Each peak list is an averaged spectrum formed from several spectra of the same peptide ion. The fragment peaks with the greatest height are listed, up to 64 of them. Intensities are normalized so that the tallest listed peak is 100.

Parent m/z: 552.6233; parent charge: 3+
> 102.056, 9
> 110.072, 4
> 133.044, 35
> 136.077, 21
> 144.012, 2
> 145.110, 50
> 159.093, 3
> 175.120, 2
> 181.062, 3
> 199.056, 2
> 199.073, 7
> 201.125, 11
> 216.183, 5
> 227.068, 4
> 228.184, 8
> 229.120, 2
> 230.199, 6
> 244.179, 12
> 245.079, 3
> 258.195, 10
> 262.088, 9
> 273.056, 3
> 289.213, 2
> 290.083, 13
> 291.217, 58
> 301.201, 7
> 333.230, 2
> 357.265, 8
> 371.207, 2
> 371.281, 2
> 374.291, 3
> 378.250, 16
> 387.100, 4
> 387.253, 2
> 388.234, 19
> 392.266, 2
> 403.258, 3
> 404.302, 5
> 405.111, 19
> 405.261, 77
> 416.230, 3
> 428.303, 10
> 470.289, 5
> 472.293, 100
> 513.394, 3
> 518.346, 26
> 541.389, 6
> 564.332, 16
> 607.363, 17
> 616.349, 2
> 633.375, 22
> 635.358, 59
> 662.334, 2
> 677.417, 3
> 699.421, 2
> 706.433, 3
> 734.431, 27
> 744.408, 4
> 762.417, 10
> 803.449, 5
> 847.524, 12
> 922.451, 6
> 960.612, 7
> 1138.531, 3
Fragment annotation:
y1: 291.217
y2: 405.261
y3: 518.346
y4: 633.375
y5: 762.417
y6: 922.451
b1: 244.179
b2: 357.265
b3: 472.293
b4: 635.358
b5: 734.431
b8: 1138.531
y2-18: 387.253
y2-17: 388.234
y4-17: 616.349
y5-18: 744.408
a1: 216.183
a4: 607.363
a5: 706.433
internal LD-28: 201.125
internal ED-18: 227.068
internal LD: 229.120
internal ED: 245.079
internal C[Carbamidomethyl]E-28: 262.088
internal C[Carbamidomethyl]E: 290.083
internal C[Carbamidomethyl]ED-18: 387.100
internal C[Carbamidomethyl]ED: 405.111
imm E: 102.056
imm C(cam): 133.044
imm Y: 136.077
tag ion: 145.110
Matches:
1. [iTRAQ4plex]-VLDYVC[Carbamidomethyl]EDINK[iTRAQ4plex]: 99%
Elemental formula: C67[13C]6H118N16[15N]2O23S
Backbone bonds with an ion: 10 of 10
Order not shown by the fragments: none

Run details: Derived from Plasmodium falciparum. The spectra were recorded with HCD fragmentation.